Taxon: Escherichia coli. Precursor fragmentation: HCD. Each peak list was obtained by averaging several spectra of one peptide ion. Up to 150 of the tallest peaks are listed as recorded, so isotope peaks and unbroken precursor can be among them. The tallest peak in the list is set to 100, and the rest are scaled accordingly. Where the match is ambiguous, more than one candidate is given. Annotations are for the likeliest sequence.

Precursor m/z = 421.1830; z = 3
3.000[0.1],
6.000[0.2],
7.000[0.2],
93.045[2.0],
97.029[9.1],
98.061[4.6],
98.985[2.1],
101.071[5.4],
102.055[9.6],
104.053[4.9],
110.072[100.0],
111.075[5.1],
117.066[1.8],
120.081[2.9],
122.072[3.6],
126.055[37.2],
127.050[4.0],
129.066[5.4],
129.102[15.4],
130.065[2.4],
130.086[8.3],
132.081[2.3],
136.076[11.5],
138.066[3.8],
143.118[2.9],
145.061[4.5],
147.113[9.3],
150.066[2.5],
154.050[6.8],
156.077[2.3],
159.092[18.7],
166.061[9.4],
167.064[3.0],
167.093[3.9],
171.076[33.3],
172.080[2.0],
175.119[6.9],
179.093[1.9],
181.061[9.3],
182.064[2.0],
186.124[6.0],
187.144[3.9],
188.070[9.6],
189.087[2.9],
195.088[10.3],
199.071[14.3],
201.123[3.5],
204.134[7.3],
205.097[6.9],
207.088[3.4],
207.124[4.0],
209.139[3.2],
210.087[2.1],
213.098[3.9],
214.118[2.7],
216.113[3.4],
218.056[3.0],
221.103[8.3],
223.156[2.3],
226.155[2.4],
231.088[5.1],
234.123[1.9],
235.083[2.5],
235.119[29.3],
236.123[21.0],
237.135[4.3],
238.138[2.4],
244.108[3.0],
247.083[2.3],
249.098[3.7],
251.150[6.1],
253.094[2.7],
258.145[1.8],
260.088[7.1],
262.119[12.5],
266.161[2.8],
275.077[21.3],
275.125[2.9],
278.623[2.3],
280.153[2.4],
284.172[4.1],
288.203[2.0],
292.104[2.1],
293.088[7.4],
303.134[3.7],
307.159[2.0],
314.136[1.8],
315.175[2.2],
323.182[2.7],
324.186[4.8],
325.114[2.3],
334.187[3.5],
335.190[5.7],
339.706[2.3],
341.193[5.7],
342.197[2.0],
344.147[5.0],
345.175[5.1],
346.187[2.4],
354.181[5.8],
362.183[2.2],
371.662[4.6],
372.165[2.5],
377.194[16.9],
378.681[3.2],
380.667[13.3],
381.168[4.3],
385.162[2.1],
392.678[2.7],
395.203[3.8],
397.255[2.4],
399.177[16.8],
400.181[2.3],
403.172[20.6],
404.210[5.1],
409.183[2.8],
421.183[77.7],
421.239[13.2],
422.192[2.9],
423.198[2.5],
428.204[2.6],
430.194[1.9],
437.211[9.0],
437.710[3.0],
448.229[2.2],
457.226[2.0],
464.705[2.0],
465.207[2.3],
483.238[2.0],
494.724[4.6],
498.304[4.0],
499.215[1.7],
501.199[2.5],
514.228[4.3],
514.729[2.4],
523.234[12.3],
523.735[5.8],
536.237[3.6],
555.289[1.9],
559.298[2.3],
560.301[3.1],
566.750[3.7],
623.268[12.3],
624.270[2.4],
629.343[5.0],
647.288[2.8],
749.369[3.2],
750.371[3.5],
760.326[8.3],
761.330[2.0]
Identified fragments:
a1	102.055
imm. H	110.072
imm. H M+1	111.075
imm. W	159.092
a2	189.087
b2-18	199.071
y1	205.097
y2-18	244.108
int SGD	260.088
y2	262.119
y5-18^2	303.134
y6-18^2	371.662
y6-18^2 M+1	372.165
y6^2	380.667
y3-18	381.168
y3	399.177
y3 M+1	400.181
parent^3	421.183
int GDIH	423.198
y7-18^2	428.204
y7^2	437.211
y7^2 M+1	437.710
y8^2	494.724
int HSHH	499.215
y9-18^2	514.228
y9-18^2 M+1	514.729
y9^2	523.234
y9^2 M+1	523.735
y4	536.237
y10^2	566.750
y5	623.268
y5 M+1	624.270
y6	760.326
y6 M+1	761.330
Likeliest peptide: ESGDIHSHHGW, probability 99%
PTMs: none
Formula: C54H72N18O18
Taxon: Escherichia coli
Order not fixed by the main ion series: none